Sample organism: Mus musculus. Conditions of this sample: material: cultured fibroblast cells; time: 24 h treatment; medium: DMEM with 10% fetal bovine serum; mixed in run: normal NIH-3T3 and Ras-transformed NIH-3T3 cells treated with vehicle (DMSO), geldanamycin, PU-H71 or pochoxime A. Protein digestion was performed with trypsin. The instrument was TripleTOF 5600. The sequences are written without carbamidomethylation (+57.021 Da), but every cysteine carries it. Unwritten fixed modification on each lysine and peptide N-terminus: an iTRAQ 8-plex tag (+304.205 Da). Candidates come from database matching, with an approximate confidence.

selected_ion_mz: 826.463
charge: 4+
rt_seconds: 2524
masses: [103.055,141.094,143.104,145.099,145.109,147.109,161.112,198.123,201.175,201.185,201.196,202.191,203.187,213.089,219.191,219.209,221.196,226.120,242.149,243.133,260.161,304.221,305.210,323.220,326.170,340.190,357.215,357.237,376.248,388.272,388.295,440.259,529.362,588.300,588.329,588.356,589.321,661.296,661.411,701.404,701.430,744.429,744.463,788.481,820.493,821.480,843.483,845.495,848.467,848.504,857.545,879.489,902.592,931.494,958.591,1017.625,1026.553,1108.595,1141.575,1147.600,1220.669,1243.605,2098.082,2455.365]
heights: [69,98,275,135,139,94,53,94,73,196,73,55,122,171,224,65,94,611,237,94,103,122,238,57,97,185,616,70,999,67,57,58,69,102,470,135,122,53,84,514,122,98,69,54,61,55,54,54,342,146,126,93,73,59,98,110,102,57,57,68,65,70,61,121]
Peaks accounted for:
ion	m/z
y2 +QL	260.161
y3 +P	357.215
y5 +KL	902.592
y6 +D	1017.625
y16	2455.365
b1 +A	376.248
b3 +PD	588.329
b4 +L	701.404
b5 +F	848.467
b8 +PSD	1147.600
y2-H2O	242.149
y2-NH3	243.133
y3-NH3	340.190
internal-PDL	326.170
internal-PVDKL	857.545
internal-PSDFK	879.489
internal-PSDFKF	1026.553
intact tag	305.210
Hits:
1) APDLFPSDFKFDTPVDKLPQL (prob. 0.90)
Modified residues: only the fixed ones; Chemical formula: C134[13C]21H240N33[15N]3O42; Intensity explained: 49%; Cleavages seen: 9 of 20; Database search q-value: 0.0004; Stretches of unproven order: P2-D3, P6-D8, F9-V15, K17-L18, Q20-L21